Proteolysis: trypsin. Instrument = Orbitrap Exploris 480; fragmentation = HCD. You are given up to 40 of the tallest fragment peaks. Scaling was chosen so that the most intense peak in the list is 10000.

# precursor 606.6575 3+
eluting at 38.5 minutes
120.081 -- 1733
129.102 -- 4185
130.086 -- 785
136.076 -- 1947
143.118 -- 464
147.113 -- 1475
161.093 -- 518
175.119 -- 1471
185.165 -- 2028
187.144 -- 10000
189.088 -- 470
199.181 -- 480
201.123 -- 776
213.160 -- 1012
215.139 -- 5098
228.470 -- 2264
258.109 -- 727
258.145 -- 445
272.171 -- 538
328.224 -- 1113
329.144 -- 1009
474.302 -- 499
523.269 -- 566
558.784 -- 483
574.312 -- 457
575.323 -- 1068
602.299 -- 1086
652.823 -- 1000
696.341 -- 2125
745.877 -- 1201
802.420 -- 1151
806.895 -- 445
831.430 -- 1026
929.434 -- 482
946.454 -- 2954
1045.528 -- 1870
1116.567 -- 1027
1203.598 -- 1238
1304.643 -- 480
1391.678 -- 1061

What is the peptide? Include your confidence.
TLLVSTSAVDNNEAQKK [very strong, 99%]

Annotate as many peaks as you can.
y1-H2O: 129.102
y1-NH3: 130.086
y1: 147.113
internal ST-CO: 161.093
internal LV-CO: 185.165
a2: 187.144
internal ST: 189.088
internal LV: 213.160
b2: 215.139
internal SAV: 258.145
b3: 328.224
internal VDN: 329.144
y4: 474.302
y9 2+: 523.269
y10 2+: 558.784
y11 2+: 602.299
y12 2+: 652.823
y13 2+: 696.341
y14 2+: 745.877
y15 2+: 802.420
y7: 831.430
y8-NH3: 929.434
y8: 946.454
y9: 1045.528
y10: 1116.567
y11: 1203.598
y12: 1304.643
y13: 1391.678

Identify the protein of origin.
RNA-binding protein 26 (RBM26, Q5T8P6), residues 710 to 726.